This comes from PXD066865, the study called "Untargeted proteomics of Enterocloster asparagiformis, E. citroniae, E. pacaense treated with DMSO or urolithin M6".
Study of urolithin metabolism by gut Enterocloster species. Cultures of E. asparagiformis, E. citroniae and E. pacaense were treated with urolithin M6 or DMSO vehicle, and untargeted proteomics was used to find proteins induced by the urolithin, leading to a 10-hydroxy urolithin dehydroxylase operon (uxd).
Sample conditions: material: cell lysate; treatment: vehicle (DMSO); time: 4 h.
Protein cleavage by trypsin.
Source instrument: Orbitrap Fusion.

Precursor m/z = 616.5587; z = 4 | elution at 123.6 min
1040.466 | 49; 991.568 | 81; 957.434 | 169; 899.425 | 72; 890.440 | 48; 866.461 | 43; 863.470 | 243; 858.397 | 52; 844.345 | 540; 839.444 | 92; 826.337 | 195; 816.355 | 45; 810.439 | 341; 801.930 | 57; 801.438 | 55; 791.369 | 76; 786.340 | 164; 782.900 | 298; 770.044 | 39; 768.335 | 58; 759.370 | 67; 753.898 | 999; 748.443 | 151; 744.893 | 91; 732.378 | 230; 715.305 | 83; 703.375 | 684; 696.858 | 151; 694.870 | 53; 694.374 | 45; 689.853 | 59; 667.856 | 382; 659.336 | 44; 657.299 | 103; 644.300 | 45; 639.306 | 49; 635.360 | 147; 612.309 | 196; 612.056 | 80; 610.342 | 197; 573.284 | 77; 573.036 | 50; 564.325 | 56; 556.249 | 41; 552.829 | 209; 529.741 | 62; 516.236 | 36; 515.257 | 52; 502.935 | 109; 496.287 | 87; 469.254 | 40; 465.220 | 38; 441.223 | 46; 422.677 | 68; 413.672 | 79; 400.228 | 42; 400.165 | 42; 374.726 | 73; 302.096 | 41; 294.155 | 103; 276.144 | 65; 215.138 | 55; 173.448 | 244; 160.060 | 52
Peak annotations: no ion series assigned
Best match: none found
Precursor neutral mass: 2462.206 Da